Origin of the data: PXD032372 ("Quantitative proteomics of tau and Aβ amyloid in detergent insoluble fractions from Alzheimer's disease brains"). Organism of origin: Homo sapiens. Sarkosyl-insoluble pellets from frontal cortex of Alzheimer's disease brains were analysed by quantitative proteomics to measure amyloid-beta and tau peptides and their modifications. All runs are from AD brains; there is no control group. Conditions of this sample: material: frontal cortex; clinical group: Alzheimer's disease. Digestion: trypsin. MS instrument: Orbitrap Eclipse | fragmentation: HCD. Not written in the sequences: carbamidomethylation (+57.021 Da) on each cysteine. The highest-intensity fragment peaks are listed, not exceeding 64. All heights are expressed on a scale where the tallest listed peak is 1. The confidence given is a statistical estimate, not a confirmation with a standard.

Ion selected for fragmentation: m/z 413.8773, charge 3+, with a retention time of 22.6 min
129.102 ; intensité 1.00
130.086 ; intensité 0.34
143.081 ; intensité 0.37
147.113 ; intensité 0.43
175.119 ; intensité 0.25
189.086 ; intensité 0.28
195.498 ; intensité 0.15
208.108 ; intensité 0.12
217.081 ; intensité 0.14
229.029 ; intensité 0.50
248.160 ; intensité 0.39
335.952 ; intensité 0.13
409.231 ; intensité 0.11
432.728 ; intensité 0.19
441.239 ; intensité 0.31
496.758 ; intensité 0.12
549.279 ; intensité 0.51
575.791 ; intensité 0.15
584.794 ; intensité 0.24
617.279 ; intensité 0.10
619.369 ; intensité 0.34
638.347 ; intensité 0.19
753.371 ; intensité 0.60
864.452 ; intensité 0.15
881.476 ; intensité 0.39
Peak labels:
147.113  y1
248.160  y2
638.347  y5
753.371  y6
881.476  y7
441.239  y7(2+)
549.279  y9(2+)
584.794  y10(2+)
143.081  b2
129.102  y1-H2O
130.086  y1-NH3
864.452  y7-NH3
432.728  y7-NH3(2+)
496.758  y8-H2O(2+)
575.791  y10-H2O(2+)
189.086  internal SE-CO
217.081  internal SE
Rank 1: AASEKDYNLTK 0.99
PTMs: none
Chemical formula: C53H86N14O20
Explained intensity: 77%
Cleavages seen: 7 of 10
Species: Homo sapiens
Neutral mass: 1238.610 Da
Order taken from the database: S3-E4, Y7-L9